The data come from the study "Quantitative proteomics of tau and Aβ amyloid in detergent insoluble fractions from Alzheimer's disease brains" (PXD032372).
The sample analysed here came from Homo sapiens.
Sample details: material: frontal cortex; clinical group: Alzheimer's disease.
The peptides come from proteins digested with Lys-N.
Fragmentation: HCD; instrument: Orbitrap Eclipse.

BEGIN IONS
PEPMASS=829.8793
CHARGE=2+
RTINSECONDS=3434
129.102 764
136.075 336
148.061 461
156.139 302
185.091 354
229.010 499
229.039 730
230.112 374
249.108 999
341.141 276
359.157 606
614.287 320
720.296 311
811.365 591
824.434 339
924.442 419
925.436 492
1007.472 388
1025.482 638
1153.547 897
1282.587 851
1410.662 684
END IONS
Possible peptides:
1. [Acetyl]-AAPEERDLTQEQTE (99%)
Modified residues: acetylation on the N-terminus | Molecular formula: C67H107N19O30 | Calculated mass: 1657.7431 Da | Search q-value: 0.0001 | Protein: FAS-associated factor 2 (FAF2, Q96CS3) | Protein positions: 2-15 | Order taken from the database: A1-A2, P3-D7
Fragment assignments: y1 = 148.061, y2 = 249.108, b2 = 185.091, b7 = 811.365, b8 = 924.442, b9 = 1025.482, b10 = 1153.547, b11 = 1282.587, b12 = 1410.662, y3-H2O = 359.157, b9-H2O = 1007.472, internal TQ = 230.112